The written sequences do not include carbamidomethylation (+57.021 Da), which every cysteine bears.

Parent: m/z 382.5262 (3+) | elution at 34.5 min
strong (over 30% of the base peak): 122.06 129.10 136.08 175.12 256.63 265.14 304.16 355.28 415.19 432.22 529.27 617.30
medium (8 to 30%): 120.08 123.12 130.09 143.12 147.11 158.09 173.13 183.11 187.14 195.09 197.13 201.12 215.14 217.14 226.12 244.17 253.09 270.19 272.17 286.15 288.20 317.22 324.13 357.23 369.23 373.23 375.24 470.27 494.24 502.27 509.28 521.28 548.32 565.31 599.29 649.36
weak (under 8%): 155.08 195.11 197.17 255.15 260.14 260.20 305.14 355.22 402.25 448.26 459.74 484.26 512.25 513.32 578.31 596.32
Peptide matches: {"KMLEDPQER": 0.99}
Elemental formula: C47H80N14O17S; Calculated mass: 1144.5547 Da; Matched intensity: 38%; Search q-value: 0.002; From protein: Probable ATP-dependent RNA helicase DDX23 (DDX23, Q9BUQ8); Position in protein: 204-212; Observed mass: 1144.557 Da
Fragment matches:
| m/z | ion |
|---|---|
| 158.09 | y1-NH3 |
| 175.12 | y1 |
| 256.63 | y4-NH3^2 |
| 260.14 | b2 |
| 265.14 | y4^2 |
| 286.15 | y2-H2O |
| 304.16 | y2 |
| 355.22 | b3-H2O |
| 373.23 | b3 |
| 415.19 | y3-NH3 |
| 432.22 | y3 |
| 484.26 | b4-H2O |
| 502.27 | b4 |
| 512.25 | y4-NH3 |
| 529.27 | y4 |
| 599.29 | b5-H2O |
| 617.30 | b5 |

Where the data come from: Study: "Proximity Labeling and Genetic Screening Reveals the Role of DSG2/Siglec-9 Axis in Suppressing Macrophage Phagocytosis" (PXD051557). This sample is of Homo sapiens origin. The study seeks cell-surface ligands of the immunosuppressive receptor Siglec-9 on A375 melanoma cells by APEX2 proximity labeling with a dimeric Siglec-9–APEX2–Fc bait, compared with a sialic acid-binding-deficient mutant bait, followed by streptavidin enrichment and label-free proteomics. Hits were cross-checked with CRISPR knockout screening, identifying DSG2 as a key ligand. Experimental condition: strain: A375 melanoma cell line; material: cells; extract: streptavidin enrichment of biotinylated proteins. The protein sample was treated with trypsin for digestion. Instrument: Q Exactive (fragmentation by HCD).